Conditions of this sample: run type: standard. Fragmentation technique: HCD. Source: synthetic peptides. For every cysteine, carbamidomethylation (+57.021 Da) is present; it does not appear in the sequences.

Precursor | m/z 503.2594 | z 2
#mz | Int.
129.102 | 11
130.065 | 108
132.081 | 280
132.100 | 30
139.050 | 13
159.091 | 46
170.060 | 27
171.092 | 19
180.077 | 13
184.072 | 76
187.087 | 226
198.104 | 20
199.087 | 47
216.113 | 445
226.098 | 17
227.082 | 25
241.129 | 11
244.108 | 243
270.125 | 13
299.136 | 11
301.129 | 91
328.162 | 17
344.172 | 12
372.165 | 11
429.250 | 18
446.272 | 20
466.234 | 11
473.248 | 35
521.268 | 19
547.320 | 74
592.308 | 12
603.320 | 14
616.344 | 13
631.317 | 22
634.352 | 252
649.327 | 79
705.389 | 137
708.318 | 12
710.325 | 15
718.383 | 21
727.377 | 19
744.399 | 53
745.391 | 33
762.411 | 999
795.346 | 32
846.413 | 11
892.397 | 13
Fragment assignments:
132.100 → y1
159.091 → imm(W)
216.113 → a2
226.098 → b2-H2O
244.108 → b2
301.129 → b3
344.172 → a4
372.165 → b4
429.250 → y4-NH3
446.272 → y4
466.234 → y9-NH3++
547.320 → y5
616.344 → y6-H2O
634.352 → y6
705.389 → y7
744.399 → y8-H2O
745.391 → y8-NH3
762.411 → y8
Putative peptide: GWGASTRGTL
Conf.: 0.99
Modifications: none
Formula: C43H68N14O14
Mass error: +0.3 ppm
Explained intensity: 67%
Observed mass: 1004.504 Da
Order not shown by the fragments: G1-W2, R7-T9